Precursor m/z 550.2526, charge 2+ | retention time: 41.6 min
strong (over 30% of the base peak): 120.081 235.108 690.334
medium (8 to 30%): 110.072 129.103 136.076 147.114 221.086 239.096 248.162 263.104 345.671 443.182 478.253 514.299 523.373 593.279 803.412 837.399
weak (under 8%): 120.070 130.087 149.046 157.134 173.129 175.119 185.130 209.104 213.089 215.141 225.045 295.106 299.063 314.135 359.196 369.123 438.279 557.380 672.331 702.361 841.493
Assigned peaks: 120.081 imm F; 129.103 y1-H2O; 130.087 y1-NH3; 147.114 y1; 213.089 int PD; 235.108 a2; 248.162 y2; 263.104 b2; 314.135 int PDT; 345.671 y6²⁺; 359.196 y3-H2O; 443.182 int PDTE; 478.253 y4; 593.279 y5; 672.331 y6-H2O; 690.334 y6; 837.399 y7
Peptide matches:
1. DFFPDTETK (confidence 99%)
Modified residues: none | Elemental formula: C50H70N10O18 | Calculated mass: 1098.4870 Da | Mass error: +3.4 ppm | Explained intensity: 67% | Measured neutral mass: 1098.491 Da

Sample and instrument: Organism(s): Saccharomyces cerevisiae. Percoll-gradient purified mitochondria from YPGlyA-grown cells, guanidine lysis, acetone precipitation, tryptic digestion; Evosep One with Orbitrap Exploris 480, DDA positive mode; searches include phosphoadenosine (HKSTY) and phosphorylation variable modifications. Experimental condition: material: mitochondria; genotype: wild type; method: Orbitrap Exploris 480, DDA positive mode. Proteins were digested with trypsin. Ions fragmented via HCD.